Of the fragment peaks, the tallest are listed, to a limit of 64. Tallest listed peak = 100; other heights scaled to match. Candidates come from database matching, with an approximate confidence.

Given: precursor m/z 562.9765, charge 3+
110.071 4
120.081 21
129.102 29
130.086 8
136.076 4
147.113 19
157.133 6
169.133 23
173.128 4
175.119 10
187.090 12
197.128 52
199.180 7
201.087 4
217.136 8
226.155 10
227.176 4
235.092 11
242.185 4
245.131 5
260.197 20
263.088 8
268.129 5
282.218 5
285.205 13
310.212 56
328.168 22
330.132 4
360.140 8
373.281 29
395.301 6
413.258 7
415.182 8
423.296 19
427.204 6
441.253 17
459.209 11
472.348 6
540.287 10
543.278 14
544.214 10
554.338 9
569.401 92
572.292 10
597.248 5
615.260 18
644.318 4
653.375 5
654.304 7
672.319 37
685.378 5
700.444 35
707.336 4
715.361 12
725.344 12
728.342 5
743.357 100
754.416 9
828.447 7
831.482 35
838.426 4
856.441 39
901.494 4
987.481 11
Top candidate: KPSTEEAIMMPVILK - 0.99
Modifications: none; Molecular formula: C75H131N17O22S2; Calculated mass: 1685.9096 Da; Precursor error: -1.1 ppm; Intensity explained: 83%; Cleavages seen: 11 of 14; Measured neutral mass: 1685.908 Da; Order not shown by the fragments: K1-P2, S3-E5
Matched peaks: 129.102 y(1)-18, 130.086 y(1)-17, 147.113 y(1), 169.133 internal-PV-28, 197.128 internal-PV, 199.180 internal-IL-28, 201.087 internal-EA, 217.136 internal-IM-28, 226.155 b(2), 227.176 internal-IL, 235.092 internal-MM-28, 242.185 y(2)-18, 245.131 internal-IM, 260.197 y(2), 263.088 internal-MM, 285.205 y(5)^2+, 310.212 internal-PVI, 328.168 internal-MPV, 330.132 internal-EEA, 360.140 internal-TEE, 373.281 y(3), 415.182 internal-PSTE, 423.296 internal-PVIL, 441.253 internal-MPVI, 459.209 internal-MMPV, 472.348 y(4), 543.278 b(5), 569.401 y(5), 615.260 internal-PSTEEA, 654.304 b(6)-18, 672.319 b(6), 700.444 y(6), 715.361 a(7), 725.344 b(7)-18, 743.357 b(7), 828.447 a(8), 831.482 y(7), 838.426 b(8)-18, 856.441 b(8), 987.481 b(9)

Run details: For these spectra the fragmentation method was HCD. The sample consists of synthetic peptides.